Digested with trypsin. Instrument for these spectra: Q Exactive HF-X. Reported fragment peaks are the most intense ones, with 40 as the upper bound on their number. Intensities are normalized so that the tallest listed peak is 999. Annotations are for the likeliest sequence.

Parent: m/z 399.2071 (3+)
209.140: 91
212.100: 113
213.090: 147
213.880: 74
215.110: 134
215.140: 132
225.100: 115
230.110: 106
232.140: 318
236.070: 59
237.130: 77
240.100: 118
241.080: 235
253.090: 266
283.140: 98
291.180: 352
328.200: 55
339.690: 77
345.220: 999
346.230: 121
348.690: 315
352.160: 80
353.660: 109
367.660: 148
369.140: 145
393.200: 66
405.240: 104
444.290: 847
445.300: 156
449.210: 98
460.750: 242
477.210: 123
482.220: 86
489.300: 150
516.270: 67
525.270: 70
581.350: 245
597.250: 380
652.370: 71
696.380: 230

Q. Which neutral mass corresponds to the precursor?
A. (m/z − 1.00728) × 3 = 1194.599 Da.

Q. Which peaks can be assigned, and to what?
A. 232.140 y2 +GR, 345.220 y3 +I, 444.290 y4 +V, 581.350 y5 +H, 291.180 y5^2+, 696.380 y6 +D, 348.690 y6^2+, 405.240 y7^2+ +I, 215.110 y2-17, 328.200 y3-17, 339.690 y6-18^2+, 460.750 y8-18^2+, 525.270 y9-18^2+, 240.100 b2-18, 241.080 b2-17, 369.140 b3-18, 482.220 b4-18, 597.250 b5-18, 367.660 b6-18^2+, 230.110 a2, 393.200 precursor-18^3+, 225.100 int. DH-28, 253.090 int. DH, 352.160 int. DHV

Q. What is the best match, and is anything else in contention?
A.
#1 QEEIDHVIGR: 99%